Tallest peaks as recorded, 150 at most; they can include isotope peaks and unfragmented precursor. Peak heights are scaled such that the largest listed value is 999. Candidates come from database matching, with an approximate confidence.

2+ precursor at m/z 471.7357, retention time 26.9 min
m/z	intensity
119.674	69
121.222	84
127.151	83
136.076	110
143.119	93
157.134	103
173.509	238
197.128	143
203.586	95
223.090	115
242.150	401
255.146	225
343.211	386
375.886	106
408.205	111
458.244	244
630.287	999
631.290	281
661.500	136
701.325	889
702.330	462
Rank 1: AGLAGDDAPR - 0.90
Mods: none; Theoretical neutral mass: 941.4567 Da; Backbone bonds with an ion: 3 of 9; From protein: Actin (MEDL_9002, A0A8S3QEH1); Organism: Mytilus edulis; Measured neutral mass: 941.457 Da; Residues whose order the peaks leave open: A1-L3, G5-D7, A8-R10
Peak assignments:
343.211: y3
630.287: y6
701.325: y7
242.150: b3
255.146: y2-NH3
631.290: y6 M+1
702.330: y7 M+1

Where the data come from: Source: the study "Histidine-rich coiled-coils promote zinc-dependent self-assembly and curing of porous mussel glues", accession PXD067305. Sample source (organism): Mytilus edulis. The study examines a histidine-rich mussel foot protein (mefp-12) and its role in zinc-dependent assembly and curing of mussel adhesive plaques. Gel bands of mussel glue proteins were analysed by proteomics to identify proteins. The peptides come from proteins digested with trypsin. The mass spectrometer was Orbitrap Fusion.